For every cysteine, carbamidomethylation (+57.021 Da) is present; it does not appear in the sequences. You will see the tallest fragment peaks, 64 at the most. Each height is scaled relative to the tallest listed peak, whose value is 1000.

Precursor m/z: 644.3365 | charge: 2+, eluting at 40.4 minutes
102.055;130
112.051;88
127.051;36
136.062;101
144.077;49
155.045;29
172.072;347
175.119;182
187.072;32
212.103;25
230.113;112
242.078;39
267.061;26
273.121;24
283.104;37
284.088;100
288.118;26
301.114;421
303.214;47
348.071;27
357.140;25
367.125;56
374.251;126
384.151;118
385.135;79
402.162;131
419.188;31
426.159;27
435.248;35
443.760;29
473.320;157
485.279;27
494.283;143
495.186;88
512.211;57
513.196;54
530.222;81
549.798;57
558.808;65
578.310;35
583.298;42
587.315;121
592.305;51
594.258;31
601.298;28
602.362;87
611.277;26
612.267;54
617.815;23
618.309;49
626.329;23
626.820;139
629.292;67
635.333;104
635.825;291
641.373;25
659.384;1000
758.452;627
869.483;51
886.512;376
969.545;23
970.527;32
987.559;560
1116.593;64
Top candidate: NGETQVGEVAKR
Probability correct: 99%
Modified residues: none
Molecular formula: C52H90N18O20
Calculated monoisotopic mass: 1286.6579 Da
Bond coverage: 11 of 11
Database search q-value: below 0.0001
Observed mass: 1286.658 Da
Fragment matches:
  102.055 imm E
  144.077 a2
  155.045 b2-NH3
  172.072 b2
  175.119 y1
  187.072 internal GE
  212.103 internal TQ-H2O
  230.113 internal TQ
  273.121 a3
  283.104 b3-H2O
  284.088 b3-NH3
  288.118 internal GET
  301.114 b3
  303.214 y2
  374.251 y3
  384.151 b4-H2O
  385.135 b4-NH3
  402.162 b4
  435.248 y8-NH3^2
  443.760 y8^2
  473.320 y4
  485.279 y9-H2O^2
  494.283 y9^2
  512.211 b5-H2O
  513.196 b5-NH3
  530.222 b5
  549.798 y10-H2O^2
  558.808 y10^2
  578.310 y11-H2O^2
  587.315 y11^2
  601.298 a6
  602.362 y5
  611.277 b6-H2O
  612.267 b6-NH3
  629.292 b6
  635.333 prec-H2O^2
  635.825 prec-NH3^2
  641.373 y6-H2O
  659.384 y6
  758.452 y7
  869.483 y8-NH3
  886.512 y8
  969.545 y9-H2O
  970.527 y9-NH3
  987.559 y9
  1116.593 y10

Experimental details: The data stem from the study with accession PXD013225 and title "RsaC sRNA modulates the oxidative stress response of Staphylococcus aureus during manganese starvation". The sample under study is from Staphylococcus aureus. Protein digestion was performed with trypsin.